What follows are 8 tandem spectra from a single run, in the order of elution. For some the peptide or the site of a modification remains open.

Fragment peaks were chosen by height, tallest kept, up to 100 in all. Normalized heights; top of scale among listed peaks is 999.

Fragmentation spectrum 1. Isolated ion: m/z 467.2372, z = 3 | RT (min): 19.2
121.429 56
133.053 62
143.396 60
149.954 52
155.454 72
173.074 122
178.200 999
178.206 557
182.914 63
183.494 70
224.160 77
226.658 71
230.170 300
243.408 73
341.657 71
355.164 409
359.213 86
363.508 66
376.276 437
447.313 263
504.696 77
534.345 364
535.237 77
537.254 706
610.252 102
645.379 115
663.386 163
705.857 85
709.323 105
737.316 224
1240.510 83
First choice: not identified
Measured neutral mass: 1398.690 Da

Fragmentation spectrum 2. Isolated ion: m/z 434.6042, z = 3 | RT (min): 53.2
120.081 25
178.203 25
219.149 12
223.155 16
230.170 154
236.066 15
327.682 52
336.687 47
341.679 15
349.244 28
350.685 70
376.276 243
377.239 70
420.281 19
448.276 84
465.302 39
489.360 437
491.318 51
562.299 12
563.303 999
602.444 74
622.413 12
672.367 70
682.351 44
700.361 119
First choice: (tmt)-FADHILK(tmt)
Conf.: 99%
Matched intensity: 90%; Measured neutral mass: 1300.791 Da; Stretches of unproven order: none
Assignments: 376.276: y1 | 489.360: y2 | 602.444: y3 | 377.239: b1 | 448.276: b2 | 563.303: b3 | 700.361: b4 | 350.685: b4++ | 682.351: b4-H2O | 341.679: b4-H2O++ | 349.244: a1 | 420.281: a2 | 672.367: a4 | 120.081: imm F | 230.170: whole tag

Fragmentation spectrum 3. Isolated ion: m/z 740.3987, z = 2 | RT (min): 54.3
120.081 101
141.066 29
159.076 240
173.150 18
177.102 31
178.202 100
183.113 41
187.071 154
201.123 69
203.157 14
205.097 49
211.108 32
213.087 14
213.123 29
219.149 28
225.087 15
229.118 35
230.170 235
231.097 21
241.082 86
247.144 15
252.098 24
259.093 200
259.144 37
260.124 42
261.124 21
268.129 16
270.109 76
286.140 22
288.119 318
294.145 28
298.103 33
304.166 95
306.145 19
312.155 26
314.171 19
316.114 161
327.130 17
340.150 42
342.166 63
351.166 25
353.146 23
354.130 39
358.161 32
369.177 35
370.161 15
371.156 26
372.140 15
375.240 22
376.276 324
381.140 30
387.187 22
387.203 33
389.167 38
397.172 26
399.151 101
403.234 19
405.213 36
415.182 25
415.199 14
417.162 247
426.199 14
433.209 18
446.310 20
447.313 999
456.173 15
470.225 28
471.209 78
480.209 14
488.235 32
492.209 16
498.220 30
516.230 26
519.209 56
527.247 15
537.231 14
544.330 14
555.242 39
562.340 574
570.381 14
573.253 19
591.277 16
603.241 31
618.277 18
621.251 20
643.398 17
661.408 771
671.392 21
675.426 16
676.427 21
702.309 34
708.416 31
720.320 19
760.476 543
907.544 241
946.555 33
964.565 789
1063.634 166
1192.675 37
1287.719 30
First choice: TGEEVGFVVDAK(tmt)
Conf.: 99%
Matched intensity: 85%; Measured neutral mass: 1478.783 Da; Stretches of unproven order: T1-G2
Assignments: 376.276: y1 | 447.313: y2 | 562.340: y3 | 661.408: y4 | 760.476: y5 | 907.544: y6 | 964.565: y7 | 1063.634: y8 | 1192.675: y9 | 159.076: b2 | 288.119: b3 | 417.162: b4 | 516.230: b5 | 573.253: b6 | 720.320: b7 | 544.330: y3-H2O | 643.398: y4-H2O | 946.555: y7-H2O | 141.066: b2-H2O | 270.109: b3-H2O | 399.151: b4-H2O | 498.220: b5-H2O | 555.242: b6-H2O | 702.309: b7-H2O | 260.124: a3 | 389.167: a4 | 488.235: a5 | 177.102: GF-CO internal | 187.071: GE internal | 201.123: EV-CO internal | 205.097: GF internal | 211.108: EV-H2O internal | 219.149: FV-CO internal | 229.118: EV internal | 231.097: EE-CO internal | 241.082: EE-H2O internal | 247.144: FV internal | 259.093: EE internal | 268.129: EVG-H2O internal | 286.140: EVG internal | 298.103: GEE-H2O internal | 304.166: VGF internal | 314.171: VVD internal | 316.114: GEE internal | 340.150: EEV-H2O internal | 358.161: EEV internal | 403.234: VGFV internal | 415.182: GEEV internal | 433.209: EVGF internal | 120.081: imm F | 230.170: whole tag

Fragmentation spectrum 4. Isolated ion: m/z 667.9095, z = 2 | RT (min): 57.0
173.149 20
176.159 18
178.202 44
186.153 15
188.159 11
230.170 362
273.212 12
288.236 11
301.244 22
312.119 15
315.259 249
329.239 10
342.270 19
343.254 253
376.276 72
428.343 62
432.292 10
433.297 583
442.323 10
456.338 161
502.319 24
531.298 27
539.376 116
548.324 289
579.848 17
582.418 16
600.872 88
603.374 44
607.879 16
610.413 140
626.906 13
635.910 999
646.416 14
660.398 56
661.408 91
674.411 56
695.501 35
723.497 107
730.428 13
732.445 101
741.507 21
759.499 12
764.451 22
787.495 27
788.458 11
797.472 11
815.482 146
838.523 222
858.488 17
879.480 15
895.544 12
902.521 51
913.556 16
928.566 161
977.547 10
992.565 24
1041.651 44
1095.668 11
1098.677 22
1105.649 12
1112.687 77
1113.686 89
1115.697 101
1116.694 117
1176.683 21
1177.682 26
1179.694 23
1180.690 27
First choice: (tmt)-ILM(ox)AIN(deam)GK(tmt)
Conf.: 99%
Matched intensity: 79%; Measured neutral mass: 1333.804 Da; Stretches of unproven order: none
Assignments: 376.276: y1 | 433.297: y2 | 548.324: y3 | 661.408: y4 | 732.445: y5 | 879.480: y6 | 992.565: y7 | 343.254: b1 | 456.338: b2 | 603.374: b3 | 674.411: b4 | 787.495: b5 | 902.521: b6 | 531.298: y3-NH3 | 815.482: y6-CH4SO | 928.566: y7-CH4SO | 539.376: b3-CH4SO | 610.413: b4-CH4SO | 723.497: b5-CH4SO | 838.523: b6-CH4SO | 895.544: b7-CH4SO | 315.259: a1 | 428.343: a2 | 646.416: a4 | 759.499: a5 | 635.910: precursor-CH4SO++ | 230.170: whole tag

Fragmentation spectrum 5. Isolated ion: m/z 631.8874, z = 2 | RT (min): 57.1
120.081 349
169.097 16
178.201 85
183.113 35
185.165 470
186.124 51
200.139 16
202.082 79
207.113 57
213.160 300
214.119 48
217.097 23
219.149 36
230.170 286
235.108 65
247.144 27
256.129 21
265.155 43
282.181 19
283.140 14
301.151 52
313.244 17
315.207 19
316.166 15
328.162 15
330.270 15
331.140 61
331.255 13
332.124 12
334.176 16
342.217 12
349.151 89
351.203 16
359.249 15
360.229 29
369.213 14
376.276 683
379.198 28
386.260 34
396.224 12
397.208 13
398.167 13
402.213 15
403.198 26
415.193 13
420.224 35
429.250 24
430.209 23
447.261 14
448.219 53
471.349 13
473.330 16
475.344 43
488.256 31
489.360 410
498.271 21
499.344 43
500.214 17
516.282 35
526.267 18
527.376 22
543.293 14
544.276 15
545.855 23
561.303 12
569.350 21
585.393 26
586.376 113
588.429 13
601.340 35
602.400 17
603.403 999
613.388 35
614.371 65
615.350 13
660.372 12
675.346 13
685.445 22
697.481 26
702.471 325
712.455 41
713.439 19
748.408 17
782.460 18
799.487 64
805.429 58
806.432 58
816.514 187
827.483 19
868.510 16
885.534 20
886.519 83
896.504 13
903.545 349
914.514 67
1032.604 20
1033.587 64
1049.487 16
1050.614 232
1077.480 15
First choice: LVFSNVNLK(tmt)
Conf.: 99%
Matched intensity: 81%; Measured neutral mass: 1261.760 Da; Stretches of unproven order: L1-V2
Assignments: 376.276: y1 | 489.360: y2 | 603.403: y3 | 702.471: y4 | 816.514: y5 | 903.545: y6 | 1050.614: y7 | 213.160: b2 | 360.229: b3 | 447.261: b4 | 561.303: b5 | 660.372: b6 | 359.249: y1-NH3 | 471.349: y2-H2O | 585.393: y3-H2O | 586.376: y3-NH3 | 685.445: y4-NH3 | 799.487: y5-NH3 | 885.534: y6-H2O | 886.519: y6-NH3 | 1032.604: y7-H2O | 1033.587: y7-NH3 | 342.217: b3-H2O | 429.250: b4-H2O | 543.293: b5-H2O | 544.276: b5-NH3 | 185.165: a2 | 186.124: NV-CO internal | 202.082: SN internal | 207.113: FS-CO internal | 214.119: NV internal | 217.097: FS-H2O internal | 219.149: VF-CO internal | 235.108: FS internal | 247.144: VF internal | 283.140: SNV-H2O internal | 301.151: SNV internal | 316.166: VFS-H2O internal | 328.162: NVN internal | 331.140: FSN-H2O internal | 334.176: VFS internal | 349.151: FSN internal | 415.193: SNVN internal | 448.219: VFSN internal | 120.081: imm F | 230.170: whole tag

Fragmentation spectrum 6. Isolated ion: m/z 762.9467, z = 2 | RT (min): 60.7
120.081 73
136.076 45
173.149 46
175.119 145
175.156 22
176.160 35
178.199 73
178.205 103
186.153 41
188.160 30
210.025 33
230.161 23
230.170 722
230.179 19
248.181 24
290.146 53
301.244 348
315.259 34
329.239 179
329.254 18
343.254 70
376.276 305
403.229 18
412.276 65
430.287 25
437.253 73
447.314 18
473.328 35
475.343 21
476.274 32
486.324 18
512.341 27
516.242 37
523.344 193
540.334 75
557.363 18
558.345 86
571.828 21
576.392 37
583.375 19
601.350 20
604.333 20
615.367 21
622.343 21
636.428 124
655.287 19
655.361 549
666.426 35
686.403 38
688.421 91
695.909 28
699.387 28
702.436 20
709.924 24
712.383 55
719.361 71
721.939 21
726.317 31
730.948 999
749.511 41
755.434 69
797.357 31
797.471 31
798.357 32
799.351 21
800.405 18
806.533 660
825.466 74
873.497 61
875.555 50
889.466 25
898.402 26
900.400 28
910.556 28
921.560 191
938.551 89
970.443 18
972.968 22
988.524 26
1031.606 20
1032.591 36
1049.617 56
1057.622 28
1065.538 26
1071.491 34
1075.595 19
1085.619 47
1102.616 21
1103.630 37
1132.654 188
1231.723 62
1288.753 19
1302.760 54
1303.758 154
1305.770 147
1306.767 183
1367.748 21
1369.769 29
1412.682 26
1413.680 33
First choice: (tmt)-VM(ox)QN(deam)GLLFK(tmt)
Conf.: 99%
Matched intensity: 63%; Measured neutral mass: 1523.879 Da; Stretches of unproven order: none
Assignments: 376.276: y1 | 523.344: y2 | 636.428: y3 | 749.511: y4 | 806.533: y5 | 921.560: y6 | 1049.617: y7 | 329.239: b1 | 476.274: b2 | 604.333: b3 | 719.361: b4 | 889.466: b6 | 1032.591: y7-NH3 | 1132.654: y8-CH4SO | 412.276: b2-CH4SO | 540.334: b3-CH4SO | 655.361: b4-CH4SO | 712.383: b5-CH4SO | 825.466: b6-CH4SO | 938.551: b7-CH4SO | 1085.619: b8-CH4SO | 301.244: a1 | 730.948: precursor-CH4SO++ | 120.081: imm F | 230.170: whole tag

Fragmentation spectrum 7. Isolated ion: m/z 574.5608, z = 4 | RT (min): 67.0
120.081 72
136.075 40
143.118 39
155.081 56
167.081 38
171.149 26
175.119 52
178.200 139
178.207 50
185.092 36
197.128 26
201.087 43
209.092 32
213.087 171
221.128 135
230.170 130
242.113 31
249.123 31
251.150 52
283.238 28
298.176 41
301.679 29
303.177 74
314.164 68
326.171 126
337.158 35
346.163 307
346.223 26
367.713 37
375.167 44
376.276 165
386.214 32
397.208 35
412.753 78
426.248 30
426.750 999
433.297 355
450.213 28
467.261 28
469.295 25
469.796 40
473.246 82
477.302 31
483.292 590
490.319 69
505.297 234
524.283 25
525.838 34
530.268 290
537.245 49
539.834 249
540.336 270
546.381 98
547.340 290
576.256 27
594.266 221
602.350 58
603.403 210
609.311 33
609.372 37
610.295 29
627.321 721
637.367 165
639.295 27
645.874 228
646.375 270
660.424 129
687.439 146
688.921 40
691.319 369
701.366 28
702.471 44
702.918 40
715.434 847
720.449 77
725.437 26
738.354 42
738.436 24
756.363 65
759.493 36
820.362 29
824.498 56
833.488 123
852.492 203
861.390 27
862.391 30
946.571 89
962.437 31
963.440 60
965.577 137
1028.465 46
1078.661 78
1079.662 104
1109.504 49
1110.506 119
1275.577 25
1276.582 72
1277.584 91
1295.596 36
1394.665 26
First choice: (tmt)-AGFPIHLLPDIAEPGSM(ox)AGR isolated at M+1
Conf.: 99%
Matched intensity: 67%; Measured neutral mass: 2294.214 Da (M+1 peak); Stretches of unproven order: A1-F3, P9-D10, I11-A12, A18-G19
Assignments: 175.119: y1 | 303.177: y3 | 450.213: y4 | 537.245: y5 | 594.266: y6 | 691.319: y7 | 346.163: y7++ | 820.362: y8 | 505.297: b3 | 602.350: b4 | 715.434: b5 | 852.492: b6 | 426.750: b6++ | 965.577: b7 | 483.292: b7++ | 1078.661: b8 | 539.834: b8++ | 645.874: b10++ | 386.214: y4-CH4SO | 473.246: y5-CH4SO | 530.268: y6-CH4SO | 576.256: y6-H2O | 627.321: y7-CH4SO | 314.164: y7-CH4SO++ | 337.158: y7-H2O++ | 756.363: y8-CH4SO | 477.302: a3 | 687.439: a5 | 824.498: a6 | 155.081: PG internal | 185.092: PD-CO internal | 201.087: AE internal | 213.087: PD internal | 242.113: PGS internal | 251.150: IH internal | 326.171: LPD internal | 397.208: PDIA internal | 120.081: imm F | 230.170: whole tag | 540.336: b8++ iso1 | 646.375: b10++ iso1 | 1079.662: b8 iso1

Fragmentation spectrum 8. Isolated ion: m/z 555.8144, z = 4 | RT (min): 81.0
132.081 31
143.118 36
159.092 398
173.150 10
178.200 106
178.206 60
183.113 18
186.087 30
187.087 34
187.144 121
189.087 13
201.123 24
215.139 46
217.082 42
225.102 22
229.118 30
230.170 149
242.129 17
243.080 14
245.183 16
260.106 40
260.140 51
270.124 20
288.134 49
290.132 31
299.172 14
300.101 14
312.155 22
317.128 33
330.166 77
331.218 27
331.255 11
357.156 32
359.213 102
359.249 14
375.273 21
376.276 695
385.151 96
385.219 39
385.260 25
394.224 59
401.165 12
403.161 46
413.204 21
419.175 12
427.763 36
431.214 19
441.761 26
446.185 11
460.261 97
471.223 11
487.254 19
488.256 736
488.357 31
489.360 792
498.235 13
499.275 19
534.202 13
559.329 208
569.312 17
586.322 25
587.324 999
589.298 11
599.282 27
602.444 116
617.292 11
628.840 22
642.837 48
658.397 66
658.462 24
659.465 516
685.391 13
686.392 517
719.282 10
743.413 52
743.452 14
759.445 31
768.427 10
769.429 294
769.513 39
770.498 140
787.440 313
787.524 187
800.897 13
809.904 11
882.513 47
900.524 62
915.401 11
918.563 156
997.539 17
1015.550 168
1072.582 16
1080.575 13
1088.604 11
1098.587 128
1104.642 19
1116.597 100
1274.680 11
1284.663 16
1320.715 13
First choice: (tmt)-EEVVTIDTWMQGLLK(tmt)
Conf.: 99%
Matched intensity: 88%; Measured neutral mass: 2219.228 Da; Stretches of unproven order: none
Assignments: 376.276: y1 | 489.360: y2 | 245.183: y2++ | 602.444: y3 | 659.465: y4 | 787.524: y5 | 918.563: y6 | 1104.642: y7 | 1320.715: y9 | 359.213: b1 | 488.256: b2 | 587.324: b3 | 686.392: b4 | 787.440: b5 | 900.524: b6 | 1015.550: b7 | 1116.597: b8 | 359.249: y1-NH3 | 770.498: y5-NH3 | 569.312: b3-H2O | 769.429: b5-H2O | 882.513: b6-H2O | 997.539: b7-H2O | 1098.587: b8-H2O | 1284.663: b9-H2O | 331.218: a1 | 460.261: a2 | 559.329: a3 | 658.397: a4 | 759.445: a5 | 1088.604: a8 | 183.113: VT-H2O internal | 186.087: QG internal | 187.144: TI-CO internal | 189.087: DT-CO internal | 201.123: VT internal | 215.139: TI internal | 217.082: DT internal | 229.118: EV internal | 260.106: MQ internal | 260.140: TW-CO internal | 270.124: TW-H2O internal | 288.134: TW internal | 299.172: QGL internal | 312.155: TID-H2O internal | 317.128: MQG internal | 330.166: TID internal | 385.151: DTW-H2O internal | 401.165: TWM-H2O internal | 403.161: DTW internal | 419.175: TWM internal | 431.214: TIDT internal | 446.185: WMQ internal | 534.202: DTWM internal | 159.092: imm W | 230.170: whole tag

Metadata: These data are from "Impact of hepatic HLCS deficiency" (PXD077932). Source species: Mus musculus. Conditions of this sample: run type: fraction series; material: liver; genotype: Hlcs floxed; time: 24 h fasted; tmt mix: eGFP-injected control and iCre-injected Hlcs liver knockout; fraction: 10. Protein cleavage by trypsin. Instrument used: Orbitrap Fusion Lumos. Fragmentation used: HCD.